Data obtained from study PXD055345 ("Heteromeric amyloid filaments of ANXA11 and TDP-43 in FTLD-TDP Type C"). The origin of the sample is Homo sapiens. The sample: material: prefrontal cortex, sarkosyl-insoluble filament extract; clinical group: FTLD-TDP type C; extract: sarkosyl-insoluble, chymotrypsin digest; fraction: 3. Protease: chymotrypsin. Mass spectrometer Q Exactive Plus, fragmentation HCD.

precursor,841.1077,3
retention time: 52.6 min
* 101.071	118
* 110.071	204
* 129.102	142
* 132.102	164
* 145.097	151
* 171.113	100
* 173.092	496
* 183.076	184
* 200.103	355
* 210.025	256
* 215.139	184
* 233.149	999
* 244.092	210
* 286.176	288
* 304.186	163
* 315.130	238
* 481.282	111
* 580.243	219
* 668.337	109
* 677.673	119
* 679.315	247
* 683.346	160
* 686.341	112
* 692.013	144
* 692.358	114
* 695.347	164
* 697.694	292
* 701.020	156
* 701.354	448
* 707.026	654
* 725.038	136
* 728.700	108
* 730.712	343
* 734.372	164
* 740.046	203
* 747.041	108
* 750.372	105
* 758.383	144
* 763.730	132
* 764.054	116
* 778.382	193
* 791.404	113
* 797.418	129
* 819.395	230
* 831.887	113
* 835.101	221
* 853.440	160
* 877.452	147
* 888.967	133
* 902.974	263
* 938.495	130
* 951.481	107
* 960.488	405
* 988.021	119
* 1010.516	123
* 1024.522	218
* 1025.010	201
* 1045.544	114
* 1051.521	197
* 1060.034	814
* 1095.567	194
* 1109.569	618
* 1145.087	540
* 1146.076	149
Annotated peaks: 132.102: y1 | 233.149: y2 | 304.186: y3 | 200.103: b2 | 315.130: b3 | 580.243: b6 | 679.315: b7 | 778.382: b8 | 877.452: b9 | 1051.521: b11 | 853.440: b16++ | 902.974: b17++ | 960.488: b18++ | 1024.522: b19++ | 1060.034: b20++ | 1109.569: b21++ | 1145.087: b22++ | 215.139: y2-H2O | 286.176: y3-H2O | 183.076: b2-NH3 | 951.481: b18-H2O++ | 835.101: precursor-H2O+++ | 145.097: int. AT-CO | 171.113: int. AV | 173.092: int. AT | 244.092: int. QD | 101.071: immonium Q | 110.071: immonium H
Hits:
1. AQDGAHVVVSSRKQQNVDQAVATL [99%]
Cleavages seen: 15 of 23
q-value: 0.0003
Organism: Homo sapiens
Observed mass: 2520.301 Da
Order not shown by the fragments: A1-Q2, G4-H6, R12-N16